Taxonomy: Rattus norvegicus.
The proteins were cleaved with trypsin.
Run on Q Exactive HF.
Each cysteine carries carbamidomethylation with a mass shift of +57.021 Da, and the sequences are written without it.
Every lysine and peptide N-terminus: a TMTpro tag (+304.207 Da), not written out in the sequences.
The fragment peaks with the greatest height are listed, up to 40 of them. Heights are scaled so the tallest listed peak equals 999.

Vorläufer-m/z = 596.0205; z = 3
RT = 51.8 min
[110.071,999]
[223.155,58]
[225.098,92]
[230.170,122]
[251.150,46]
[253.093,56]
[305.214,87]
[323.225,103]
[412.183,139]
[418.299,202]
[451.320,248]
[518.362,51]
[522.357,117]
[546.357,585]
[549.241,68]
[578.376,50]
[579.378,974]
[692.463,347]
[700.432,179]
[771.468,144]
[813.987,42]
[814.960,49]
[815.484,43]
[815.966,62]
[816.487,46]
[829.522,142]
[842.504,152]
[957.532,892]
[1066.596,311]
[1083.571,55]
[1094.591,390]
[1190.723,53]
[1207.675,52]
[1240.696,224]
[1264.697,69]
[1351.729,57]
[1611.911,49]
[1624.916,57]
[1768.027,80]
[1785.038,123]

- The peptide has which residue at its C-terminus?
  Lysine [K].

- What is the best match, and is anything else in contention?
  LQPGAADHIGAK - 99%

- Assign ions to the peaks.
  110.071: imm(H) | 223.155: int. HI-CO | 225.098: int. DH-CO | 251.150: int. HI | 253.093: int. DH | 305.214: tag ion | 412.183: int. PGAAD | 418.299: b1 | 451.320: y1 | 518.362: a2 | 522.357: y2 | 546.357: b2 | 549.241: int. PGAADH | 579.378: y3 | 692.463: y4 | 700.432: b4 | 771.468: b5 | 829.522: y5 | 842.504: b6 | 957.532: b7 | 1066.596: a8 | 1094.591: b8 | 1207.675: b9 | 1240.696: y10 | 1264.697: b10 | 1351.729: y11-NH3

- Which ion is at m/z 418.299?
  m/z 418.299, ion b1, the first residue (L), charge 1+.

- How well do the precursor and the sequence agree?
  Referenced to the computed m/z of 596.0204, the error is +0.1 ppm.

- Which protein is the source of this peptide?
  Mitochondrial assembly of ribosomal large subunit 1 (Malsu1, D3ZZ37), residues 161 to 172.

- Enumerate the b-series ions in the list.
  b1, b2, b4, b5, b6, b7, b8, b9 and b10.